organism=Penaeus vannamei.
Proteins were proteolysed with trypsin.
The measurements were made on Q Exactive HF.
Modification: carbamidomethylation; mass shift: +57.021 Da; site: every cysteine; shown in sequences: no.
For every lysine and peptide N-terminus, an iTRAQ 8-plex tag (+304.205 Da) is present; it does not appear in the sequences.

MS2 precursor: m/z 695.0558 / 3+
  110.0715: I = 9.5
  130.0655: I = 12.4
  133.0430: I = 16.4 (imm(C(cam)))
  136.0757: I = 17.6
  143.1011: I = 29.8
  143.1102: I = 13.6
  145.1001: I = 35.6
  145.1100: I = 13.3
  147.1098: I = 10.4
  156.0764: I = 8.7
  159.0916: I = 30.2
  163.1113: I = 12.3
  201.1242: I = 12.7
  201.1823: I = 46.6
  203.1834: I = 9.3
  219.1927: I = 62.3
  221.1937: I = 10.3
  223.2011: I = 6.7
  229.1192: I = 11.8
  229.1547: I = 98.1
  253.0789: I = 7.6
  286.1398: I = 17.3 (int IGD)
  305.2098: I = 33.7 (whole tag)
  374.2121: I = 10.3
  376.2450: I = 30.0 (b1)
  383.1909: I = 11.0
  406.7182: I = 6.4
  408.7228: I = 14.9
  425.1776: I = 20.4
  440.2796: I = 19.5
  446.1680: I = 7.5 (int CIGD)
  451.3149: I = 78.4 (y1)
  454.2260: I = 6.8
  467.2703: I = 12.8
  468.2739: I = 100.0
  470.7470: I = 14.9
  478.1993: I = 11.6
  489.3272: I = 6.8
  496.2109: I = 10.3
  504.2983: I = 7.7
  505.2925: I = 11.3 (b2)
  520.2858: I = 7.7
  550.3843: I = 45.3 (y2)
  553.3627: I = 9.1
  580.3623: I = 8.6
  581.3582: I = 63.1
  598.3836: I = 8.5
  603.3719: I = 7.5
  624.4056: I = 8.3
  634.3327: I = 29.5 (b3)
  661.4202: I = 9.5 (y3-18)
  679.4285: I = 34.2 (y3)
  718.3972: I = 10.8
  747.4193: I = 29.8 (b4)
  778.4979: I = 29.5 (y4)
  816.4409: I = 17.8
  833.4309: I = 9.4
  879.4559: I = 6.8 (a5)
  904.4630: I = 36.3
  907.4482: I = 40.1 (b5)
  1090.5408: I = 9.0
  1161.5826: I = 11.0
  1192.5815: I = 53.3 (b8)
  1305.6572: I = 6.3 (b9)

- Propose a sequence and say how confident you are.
  AEELCIGDIVEVK - very strong

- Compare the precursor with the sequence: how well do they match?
  The m/z should be 695.0570 in theory, so the error is -1.7 ppm.

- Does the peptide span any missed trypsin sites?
  Zero missed sites.

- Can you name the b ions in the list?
  b1, b2, b3, b4, b5, b8 and b9.

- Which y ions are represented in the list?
  y1, y2, y3 and y4.